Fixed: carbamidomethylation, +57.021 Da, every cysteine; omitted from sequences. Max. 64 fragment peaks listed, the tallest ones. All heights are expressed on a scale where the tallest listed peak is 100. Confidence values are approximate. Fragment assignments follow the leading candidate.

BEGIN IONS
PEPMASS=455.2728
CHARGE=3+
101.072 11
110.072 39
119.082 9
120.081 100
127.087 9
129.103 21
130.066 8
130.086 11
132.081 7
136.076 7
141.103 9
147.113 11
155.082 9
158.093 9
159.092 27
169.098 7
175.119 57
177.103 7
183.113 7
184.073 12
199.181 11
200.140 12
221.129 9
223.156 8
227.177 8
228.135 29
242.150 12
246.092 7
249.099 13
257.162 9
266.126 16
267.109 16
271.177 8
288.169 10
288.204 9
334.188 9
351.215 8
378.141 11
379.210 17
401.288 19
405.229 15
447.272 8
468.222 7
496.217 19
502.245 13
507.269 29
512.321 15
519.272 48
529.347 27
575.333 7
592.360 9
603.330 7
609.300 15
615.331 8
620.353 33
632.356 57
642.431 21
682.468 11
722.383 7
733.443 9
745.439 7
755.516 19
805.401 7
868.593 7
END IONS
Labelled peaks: 175.119 y(1) +R | 288.204 y(2) +L | 401.288 y(3) +L | 529.347 y(4) +Q | 642.431 y(5) +L | 755.516 y(6) +L | 868.593 y(7) +I | 496.217 b(4) | 609.300 b(5) +I | 722.383 b(6) +L | 158.093 y(1)-NH3 | 271.177 y(2)-NH3 | 512.321 y(4)-NH3 | 468.222 a(4) | 101.072 immonium Q | 110.072 immonium H
Sequence: TQEHILLQLLR
Probability: 0.99
PTMs: none
Elemental formula: C61H106N18O17
Precursor error: -1.3 ppm
Explained intensity: 28%
Backbone bonds with an ion: 7 of 10
Source protein: Mediator of RNA polymerase II transcription subunit 8 (med-8, Q7SGQ0)
Protein's organism: Neurospora crassa

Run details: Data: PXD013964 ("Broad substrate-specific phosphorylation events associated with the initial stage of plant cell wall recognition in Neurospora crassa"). The biological material was derived from Neurospora crassa. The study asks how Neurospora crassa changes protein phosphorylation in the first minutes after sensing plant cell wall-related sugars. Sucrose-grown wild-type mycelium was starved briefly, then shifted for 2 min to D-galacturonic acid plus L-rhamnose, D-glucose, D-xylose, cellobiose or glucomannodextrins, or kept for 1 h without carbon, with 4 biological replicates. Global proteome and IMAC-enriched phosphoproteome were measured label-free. Sample details: strain: FGSC 2489; genotype: wild type; medium: Vogel's salts, pre-grown on 2% sucrose; treatment: cellobiose; dose: 0.5%; time: 2 minute. For digestion, trypsin was used. The mass spectrometer used for acquisition was Q Exactive.